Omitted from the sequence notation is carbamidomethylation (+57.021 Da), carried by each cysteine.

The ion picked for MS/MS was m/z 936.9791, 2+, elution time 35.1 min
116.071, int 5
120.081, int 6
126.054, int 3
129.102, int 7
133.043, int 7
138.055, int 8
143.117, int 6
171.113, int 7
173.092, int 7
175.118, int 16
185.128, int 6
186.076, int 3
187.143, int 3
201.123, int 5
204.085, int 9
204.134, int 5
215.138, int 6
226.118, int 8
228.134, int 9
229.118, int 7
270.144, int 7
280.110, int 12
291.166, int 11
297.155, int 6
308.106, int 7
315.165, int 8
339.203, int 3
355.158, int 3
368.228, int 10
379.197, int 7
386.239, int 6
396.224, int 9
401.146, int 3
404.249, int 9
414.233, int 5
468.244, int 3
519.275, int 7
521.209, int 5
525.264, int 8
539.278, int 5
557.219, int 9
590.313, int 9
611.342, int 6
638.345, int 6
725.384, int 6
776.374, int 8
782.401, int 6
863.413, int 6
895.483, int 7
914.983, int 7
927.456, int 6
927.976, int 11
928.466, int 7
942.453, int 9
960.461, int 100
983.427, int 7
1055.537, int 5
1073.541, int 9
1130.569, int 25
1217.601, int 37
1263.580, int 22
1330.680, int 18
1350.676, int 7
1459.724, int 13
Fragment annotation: y1-18 (129.102), a2 (143.117), b2 (171.113), internal-LS (201.123), y2 (204.134), b3 (228.134), internal-VE (229.118), y3 (291.166), b4-18 (297.155), b4 (315.165), y4-18 (386.239), b5-18 (396.224), y4 (404.249), b5 (414.233), y5 (519.275), b6-18 (525.264), internal-PSGEAD (557.219), y6 (590.313), b7-18 (638.345), b8-18 (725.384), y8 (776.374), b9-18 (782.401), y9 (863.413), b10-18 (895.483), prec-18^2 (927.976), prec-17^2 (928.466), y10-18 (942.453), y10 (960.461), y11-18 (1055.537), y11 (1073.541), y12 (1130.569), y13 (1217.601), y14 (1330.680), y15 (1459.724)
Plausible peptides:
- GLGSVELSGLPSGEADLSGK | 0.99
Modified residues: none
Formula: C79H133N21O31
Theoretical neutral mass: 1871.9476 Da
Precursor error: -2.1 ppm
Matched intensity: 66%
Cleavages seen: 16 of 19
Source protein: Aggrecan core protein (ACAN, P16112)
Location: 1849-1868
Neutral mass: 1871.944 Da

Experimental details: The sample was prepared from Homo sapiens. Sample conditions: material: urine; clinical group: healthy; extract: protein fraction (ultrafiltration retentate, digested); fraction: fraction 3-5; method: LC-MS/MS, Q Exactive. Fragmentation was carried out by HCD.